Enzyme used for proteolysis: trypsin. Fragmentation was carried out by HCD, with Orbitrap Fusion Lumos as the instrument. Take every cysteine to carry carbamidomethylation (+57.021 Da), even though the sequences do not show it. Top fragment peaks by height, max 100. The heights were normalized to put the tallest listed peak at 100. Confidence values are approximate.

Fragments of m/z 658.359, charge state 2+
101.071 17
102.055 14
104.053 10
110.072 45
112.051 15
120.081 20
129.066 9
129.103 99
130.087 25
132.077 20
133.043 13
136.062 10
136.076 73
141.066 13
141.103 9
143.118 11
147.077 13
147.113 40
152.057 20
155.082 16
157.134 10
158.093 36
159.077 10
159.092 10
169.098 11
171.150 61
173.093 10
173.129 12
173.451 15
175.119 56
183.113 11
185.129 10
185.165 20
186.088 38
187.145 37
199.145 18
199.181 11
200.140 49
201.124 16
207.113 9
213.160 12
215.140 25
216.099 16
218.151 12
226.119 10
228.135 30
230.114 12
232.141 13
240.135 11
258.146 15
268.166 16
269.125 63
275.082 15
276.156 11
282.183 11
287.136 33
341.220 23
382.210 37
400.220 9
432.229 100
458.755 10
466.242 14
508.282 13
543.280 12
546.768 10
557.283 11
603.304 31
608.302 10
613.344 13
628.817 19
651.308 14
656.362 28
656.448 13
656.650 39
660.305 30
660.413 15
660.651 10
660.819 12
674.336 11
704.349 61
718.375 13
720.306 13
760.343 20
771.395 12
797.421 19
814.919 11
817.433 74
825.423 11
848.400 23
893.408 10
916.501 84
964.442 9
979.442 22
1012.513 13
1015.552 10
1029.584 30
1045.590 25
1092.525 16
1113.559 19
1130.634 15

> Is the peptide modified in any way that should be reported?
The answer is no.

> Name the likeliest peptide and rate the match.
NATIVITHYQR [near certain]

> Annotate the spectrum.
175.119 y1 +R
466.242 y3 +YQ
603.304 y4 +H
704.349 y5 +T
817.433 y6 +I
916.501 y7 +V
458.755 y7++
1029.584 y8 +I
1130.634 y9 +T
186.088 b2 +NA
287.136 b3 +T
400.220 b4 +I
269.125 b3-H2O
382.210 b4-H2O
158.093 a2
101.071 Q immonium
110.072 H immonium
136.076 Y immonium

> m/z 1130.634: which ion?
m/z 1130.634 = y9; the last 9 residues (TIVITHYQR), charge 1+.

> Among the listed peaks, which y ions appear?
y1, y3, y4, y5, y6, y7, y8 and y9.

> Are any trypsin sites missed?
No missed cleavages.